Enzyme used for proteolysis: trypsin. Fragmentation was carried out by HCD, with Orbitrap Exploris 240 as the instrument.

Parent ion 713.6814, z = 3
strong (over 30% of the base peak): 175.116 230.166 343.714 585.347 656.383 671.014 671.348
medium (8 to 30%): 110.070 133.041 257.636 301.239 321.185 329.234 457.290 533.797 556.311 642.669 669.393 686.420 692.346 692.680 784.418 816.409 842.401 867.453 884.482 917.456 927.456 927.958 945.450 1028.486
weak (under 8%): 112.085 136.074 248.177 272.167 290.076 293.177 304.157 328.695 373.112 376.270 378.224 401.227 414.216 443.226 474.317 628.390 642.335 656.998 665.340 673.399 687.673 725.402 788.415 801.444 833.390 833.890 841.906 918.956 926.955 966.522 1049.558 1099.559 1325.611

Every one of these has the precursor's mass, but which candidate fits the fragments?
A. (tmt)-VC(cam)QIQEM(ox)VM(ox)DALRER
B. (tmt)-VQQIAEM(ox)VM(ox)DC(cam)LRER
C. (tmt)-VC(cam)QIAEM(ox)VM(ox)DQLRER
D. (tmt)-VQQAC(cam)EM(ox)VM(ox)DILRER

Best fit: D
Matching b and y ions: 3 for A, 5 for B, 4 for C and 12 for D.

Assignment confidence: near certain, 99%
Fragment ions: {"112.085": "imm. R-NH3", "133.041": "imm. C(cam)", "175.116": "y1", "230.166": "whole tag", "301.239": "a1", "304.157": "y2", "329.234": "b1", "343.714": "y5 2+", "401.227": "y6 2+", "443.226": "y3-NH3", "457.290": "b2", "556.311": "y4-NH3", "585.347": "b3", "628.390": "a4", "656.383": "b4", "669.393": "y5-NH3", "686.420": "y5", "692.346": "prec-CH4SO 3+", "692.680": "prec-CH4SO 3+ isotope", "784.418": "y6-NH3", "788.415": "a5", "801.444": "y6", "816.409": "b5", "884.482": "y7-CH4SO", "917.456": "a6", "945.450": "b6", "1028.486": "b7-CH4SO"}